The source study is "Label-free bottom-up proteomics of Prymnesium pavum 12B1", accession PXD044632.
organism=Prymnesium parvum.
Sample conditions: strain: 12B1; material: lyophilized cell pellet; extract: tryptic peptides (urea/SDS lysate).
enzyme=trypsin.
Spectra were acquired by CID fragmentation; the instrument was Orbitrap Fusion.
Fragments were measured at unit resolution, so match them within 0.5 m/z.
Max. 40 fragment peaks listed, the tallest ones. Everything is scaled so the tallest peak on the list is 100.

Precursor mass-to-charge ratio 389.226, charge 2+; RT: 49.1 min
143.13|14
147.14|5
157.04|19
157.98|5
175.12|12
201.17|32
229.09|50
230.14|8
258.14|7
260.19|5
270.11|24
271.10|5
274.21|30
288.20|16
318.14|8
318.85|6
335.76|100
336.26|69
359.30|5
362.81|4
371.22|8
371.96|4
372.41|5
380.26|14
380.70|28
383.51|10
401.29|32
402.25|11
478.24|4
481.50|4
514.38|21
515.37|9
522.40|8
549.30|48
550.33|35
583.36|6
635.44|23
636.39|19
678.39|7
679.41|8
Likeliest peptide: VEAAFLK (very strong)
Chemical formula: C37H60N8O10
Calculated monoisotopic mass: 776.4432 Da
Backbone bonds with an ion: 6 of 6
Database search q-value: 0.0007
Taxon: Prymnesium parvum
Neutral mass: 776.437 Da
Order taken from the database: none
Peaks accounted for:
143.13|14 [none]
147.14|5 [y1]
157.04|19 [none]
157.98|5 [none]
175.12|12 [none]
201.17|32 [a2]
229.09|50 [b2]
230.14|8 [none]
258.14|7 [none]
260.19|5 [y2]
270.11|24 [none]
271.10|5 [none]
274.21|30 [none]
288.20|16 [none]
318.14|8 [none]
318.85|6 [none]
335.76|100 [none]
336.26|69 [none]
359.30|5 [none]
362.81|4 [none]
371.22|8 [b4]
371.96|4 [none]
372.41|5 [none]
380.26|14 [parent-H2O++]
380.70|28 [none]
383.51|10 [none]
401.29|32 [none]
402.25|11 [none]
478.24|4 [y4]
481.50|4 [none]
514.38|21 [none]
515.37|9 [none]
522.40|8 [none]
549.30|48 [y5]
550.33|35 [none]
583.36|6 [none]
635.44|23 [none]
636.39|19 [none]
678.39|7 [y6]
679.41|8 [none]